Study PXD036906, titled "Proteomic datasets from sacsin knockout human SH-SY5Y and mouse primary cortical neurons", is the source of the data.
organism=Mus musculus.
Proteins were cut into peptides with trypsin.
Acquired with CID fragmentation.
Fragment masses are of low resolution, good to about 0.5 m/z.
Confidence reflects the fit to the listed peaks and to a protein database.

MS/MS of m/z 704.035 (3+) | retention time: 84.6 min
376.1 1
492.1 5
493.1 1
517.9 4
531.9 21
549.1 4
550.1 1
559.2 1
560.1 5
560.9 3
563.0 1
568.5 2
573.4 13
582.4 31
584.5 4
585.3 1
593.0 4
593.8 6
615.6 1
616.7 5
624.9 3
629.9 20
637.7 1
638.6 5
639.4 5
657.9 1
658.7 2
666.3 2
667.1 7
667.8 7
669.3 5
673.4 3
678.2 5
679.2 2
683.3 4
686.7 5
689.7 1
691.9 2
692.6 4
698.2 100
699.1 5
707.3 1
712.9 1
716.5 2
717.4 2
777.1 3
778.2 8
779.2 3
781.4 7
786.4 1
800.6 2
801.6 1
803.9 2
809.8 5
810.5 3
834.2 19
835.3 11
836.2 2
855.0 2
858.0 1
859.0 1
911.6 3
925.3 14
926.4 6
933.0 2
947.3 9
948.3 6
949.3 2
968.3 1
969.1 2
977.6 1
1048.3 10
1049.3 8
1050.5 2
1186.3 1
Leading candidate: (+229.16)-FDSQAFHTIGVEFLNR
Certainty: 99%
Calculated mass: 2109.0846 Da
Backbone bonds with an ion: 8 of 15
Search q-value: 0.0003
From protein: Ras-related protein Rab-9B (Rab9b, Q8BHH2)
Protein positions: 32-47
Measured neutral mass: 2109.083 Da
Residues whose order the peaks leave open: F1-D2, S3-A5, G10-V11, F13-R16
Assigned peaks:
b2	492.1
b2 13C	493.1
b7 2+	531.9
y4	549.1
y4 13C	550.1
b8-H2O 2+ or b8-NH3 2+	573.4
b8 2+	582.4
y10 2+	593.0
b9-H2O 2+ or b9-NH3 2+	629.9
b9 2+	638.6
y5	678.2
y5 13C	679.2
precursor-H2O 3+	698.2
b5	778.2
b5 13C	779.2
b12 2+	781.4
y14 2+	809.8
y7	834.2
y7 13C	835.3
b6	925.3
b6 13C	926.4
y8	947.3
y8 13C	948.3
y9	1048.3
y9 13C	1049.3